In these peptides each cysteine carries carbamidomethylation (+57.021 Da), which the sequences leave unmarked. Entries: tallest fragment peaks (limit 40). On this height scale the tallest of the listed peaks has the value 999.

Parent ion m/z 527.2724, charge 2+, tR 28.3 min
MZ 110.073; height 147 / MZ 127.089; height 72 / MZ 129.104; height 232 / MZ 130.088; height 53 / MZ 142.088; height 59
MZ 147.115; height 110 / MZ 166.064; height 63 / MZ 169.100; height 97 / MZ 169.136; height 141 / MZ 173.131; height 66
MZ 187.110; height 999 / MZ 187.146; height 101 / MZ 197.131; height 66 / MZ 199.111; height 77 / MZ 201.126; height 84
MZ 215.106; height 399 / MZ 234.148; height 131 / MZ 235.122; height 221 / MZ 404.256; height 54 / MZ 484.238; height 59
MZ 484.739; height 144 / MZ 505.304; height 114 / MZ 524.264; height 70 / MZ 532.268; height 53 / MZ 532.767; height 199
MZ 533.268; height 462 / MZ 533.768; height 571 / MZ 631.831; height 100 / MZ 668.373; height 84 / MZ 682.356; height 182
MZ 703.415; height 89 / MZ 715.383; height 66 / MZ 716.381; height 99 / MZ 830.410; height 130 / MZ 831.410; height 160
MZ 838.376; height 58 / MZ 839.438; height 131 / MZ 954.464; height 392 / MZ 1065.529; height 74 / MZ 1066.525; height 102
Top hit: VN[Deamidated]GNYTAVSK [0.99]
PTMs: deamidation on N2
Chemical formula: C45H72N12O17
Error: +15.6 ppm
Intensity explained: 41%
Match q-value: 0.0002
Protein: ABC transporter ATP-binding protein (RAK27_16595, A0AAW9K7V0)
Residues: 221-230
Taxon: Carnobacterium maltaromaticum
Precursor neutral mass: 1052.530 Da
Peak labels:
y1 +K	147.12
y2 +S	234.15
y4 +AV	404.26
y5 +T	505.30
y6 +Y	668.37
y8 +GN	839.44
y9 +N[Deamidated]	954.46
b2 +VN[Deamidated]	215.11
y1-H2O	129.10
y1-NH3	130.09
a2	187.11

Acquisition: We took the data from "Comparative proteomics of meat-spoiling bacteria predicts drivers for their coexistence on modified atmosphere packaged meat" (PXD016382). Recorded for this sample: material: bacterial cells; medium: meat simulation medium; time: exponential growth phase. Proteins were proteolysed with trypsin. Fragmentation by HCD; spectra measured on Q Exactive HF-X.